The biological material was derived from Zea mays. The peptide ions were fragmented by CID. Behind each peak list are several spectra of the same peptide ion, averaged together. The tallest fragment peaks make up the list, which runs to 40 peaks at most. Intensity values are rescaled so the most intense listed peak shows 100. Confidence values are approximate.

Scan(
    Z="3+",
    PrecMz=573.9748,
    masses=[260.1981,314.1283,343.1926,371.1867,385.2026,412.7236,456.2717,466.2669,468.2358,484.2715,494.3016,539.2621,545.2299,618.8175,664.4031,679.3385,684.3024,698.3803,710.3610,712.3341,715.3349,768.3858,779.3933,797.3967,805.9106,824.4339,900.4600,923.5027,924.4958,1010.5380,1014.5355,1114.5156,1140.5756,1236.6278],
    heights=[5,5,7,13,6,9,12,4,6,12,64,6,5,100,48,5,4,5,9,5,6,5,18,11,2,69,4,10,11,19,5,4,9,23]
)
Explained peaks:
mz,ion
260.1981,y2
494.3016,y4
664.4031,y6
824.4339,y7
412.7236,y7(2+)
923.5027,y8
1010.5380,y9
1236.6278,y11
618.8175,y11(2+)
768.3858,y14(2+)
371.1867,b4
484.2715,b5
710.3610,b7
797.3967,b8
466.2669,b5-H2O
779.3933,b8-H2O
343.1926,a4
456.2717,a5
314.1283,internal PES
924.4958,y8+i
Shortlist:
1. LAGEIPESVC(+57.02)GLPHLK - very high
Monoisotopic mass: 1718.9025 Da; Matched intensity: 86%; Cleavages seen: 9 of 15; Order taken from the database: L1-A2, G3-E4, P6-E7, G11-L12, P13-H14, L15-K16